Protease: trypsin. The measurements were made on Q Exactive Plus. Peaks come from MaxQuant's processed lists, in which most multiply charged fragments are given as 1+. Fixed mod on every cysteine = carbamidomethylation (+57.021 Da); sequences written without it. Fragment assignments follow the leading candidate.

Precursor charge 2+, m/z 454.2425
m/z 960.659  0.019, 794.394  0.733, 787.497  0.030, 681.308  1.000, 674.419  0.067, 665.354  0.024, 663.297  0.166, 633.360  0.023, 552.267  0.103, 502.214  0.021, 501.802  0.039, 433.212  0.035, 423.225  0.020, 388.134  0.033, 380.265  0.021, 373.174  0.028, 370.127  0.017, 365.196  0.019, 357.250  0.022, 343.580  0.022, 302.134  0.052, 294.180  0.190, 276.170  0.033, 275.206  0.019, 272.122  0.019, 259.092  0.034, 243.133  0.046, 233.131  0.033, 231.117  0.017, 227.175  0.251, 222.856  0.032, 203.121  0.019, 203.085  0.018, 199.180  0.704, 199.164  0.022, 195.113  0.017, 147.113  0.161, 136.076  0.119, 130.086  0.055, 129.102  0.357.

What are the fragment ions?
y1+ +K at 147.113; y2+ +F at 294.180; y3+ +E at 423.225; y4+ +E at 552.267; y5+ +E at 681.308; y6+ +L at 794.394; b2+ +IL at 227.175; y1-H2O+ at 129.102; y1-NH3+ at 130.086; y2-H2O+ at 276.170; y5-H2O+ at 663.297; a2+ at 199.180; internal LE at 243.133; internal EE at 259.092; internal EEE-H2O at 370.127; internal EEE at 388.134

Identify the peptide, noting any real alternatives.
ILEEEFK (firm, 99%)

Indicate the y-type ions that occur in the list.
y1, y2, y3, y4, y5 and y6.

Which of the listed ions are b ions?
b2.